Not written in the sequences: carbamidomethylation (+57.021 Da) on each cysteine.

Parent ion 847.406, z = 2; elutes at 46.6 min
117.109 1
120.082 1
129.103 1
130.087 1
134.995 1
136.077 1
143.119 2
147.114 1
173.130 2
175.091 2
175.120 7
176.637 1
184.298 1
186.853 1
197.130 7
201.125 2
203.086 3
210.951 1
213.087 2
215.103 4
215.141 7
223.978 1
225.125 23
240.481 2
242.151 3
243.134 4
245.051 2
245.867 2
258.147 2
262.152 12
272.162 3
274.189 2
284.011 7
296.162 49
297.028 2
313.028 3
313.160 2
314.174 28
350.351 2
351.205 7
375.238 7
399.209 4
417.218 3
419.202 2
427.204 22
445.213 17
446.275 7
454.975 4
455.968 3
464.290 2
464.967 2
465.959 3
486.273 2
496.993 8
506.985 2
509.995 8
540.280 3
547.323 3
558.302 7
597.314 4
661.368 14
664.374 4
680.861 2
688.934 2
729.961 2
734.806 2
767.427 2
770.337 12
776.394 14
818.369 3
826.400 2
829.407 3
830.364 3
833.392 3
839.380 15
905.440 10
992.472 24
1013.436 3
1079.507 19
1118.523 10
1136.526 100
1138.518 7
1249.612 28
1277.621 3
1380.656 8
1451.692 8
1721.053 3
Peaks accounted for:
  175.120 y1+ +R
  262.152 y2+ +S
  375.238 y3+ +L
  446.275 y4+ +A
  547.323 y5+ +T
  661.368 y6+ +N
  776.394 y7+ +D
  905.440 y8+ +E
  992.472 y9+ +S
  1079.507 y10+ +S
  1136.526 y11+ +G
  1249.612 y12+ +L
  1380.656 y13+ +M
  1451.692 y14+ +A
  243.134 b2+ +[Acetyl]-SL
  314.174 b3+ +A
  445.213 b4+ +M
  558.302 b5+ +L
  1118.523 y11-H2O+
  225.125 b2-H2O+
  296.162 b3-H2O+
  427.204 b4-H2O+
  597.314 b6-H2O+
  215.141 a2+
  417.218 a4+
  173.130 internal LS-CO
  175.091 internal AM-CO
  201.125 internal LS
  203.086 internal AM
  258.147 internal LGS
  272.162 internal ALS
Possible sequences:
  [Acetyl]-SLAMLGSSEDNTALSR (90%)
Formula: C68H116N20O28S
Monoisotopic mass: 1692.7989 Da
Intensity explained: 72%
Cleavages seen: 14 of 15
Protein match: Sorting nexin-1 (SNX1, Q13596)
Residues: 350-365
Order not shown by the fragments: S1-L2

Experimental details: The sample was obtained from Homo sapiens. enzyme=trypsin. Ions fragmented via HCD.